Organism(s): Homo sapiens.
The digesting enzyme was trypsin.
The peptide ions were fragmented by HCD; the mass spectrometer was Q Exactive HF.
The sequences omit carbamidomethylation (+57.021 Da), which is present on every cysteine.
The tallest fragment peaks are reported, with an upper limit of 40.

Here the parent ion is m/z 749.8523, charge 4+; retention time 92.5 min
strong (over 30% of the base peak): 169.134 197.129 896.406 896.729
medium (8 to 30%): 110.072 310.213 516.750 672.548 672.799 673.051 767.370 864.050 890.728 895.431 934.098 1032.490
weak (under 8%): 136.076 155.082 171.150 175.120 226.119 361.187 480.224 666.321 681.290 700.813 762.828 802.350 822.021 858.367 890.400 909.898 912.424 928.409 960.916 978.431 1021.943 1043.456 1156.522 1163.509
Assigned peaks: y1 +R = 175.120 | y4 +SSM = 480.224 | y6 +SV = 666.321 | y7 +T = 767.370 | y8 +Q = 895.431 | y9 +H = 1032.490 | y9^2 = 516.750 | y14^2 = 802.350 | y16^2 +SQ = 909.898 | y17^2 +H = 978.431 | y18^2 +S = 1021.943 | y23^3 = 864.050 | y24^3 +P = 896.406 | y24^4 = 672.548 | y25^3 +L = 934.098 | b2 +PV = 197.129 | b3 +L = 310.213 | a2 = 169.134 | int PG = 155.082 | int PGA = 226.119 | Imm-H = 110.072 | Imm-Y = 136.076 | y24^4 isotope = 672.799 | y24^4 2nd isotope = 673.051
Peptide matches:
- PVLPGAYQQSHSQGYGYMHQTSVSSMR	99%
PTMs: none
Precursor error: +3.2 ppm
Matched intensity: 73%
Bond coverage: 13 of 26
Observed mass: 2995.380 Da
Residues the ladder does not order: P1-V2, G5-Q9, S12-Q13, G14-M18, S22-V23, S24-M26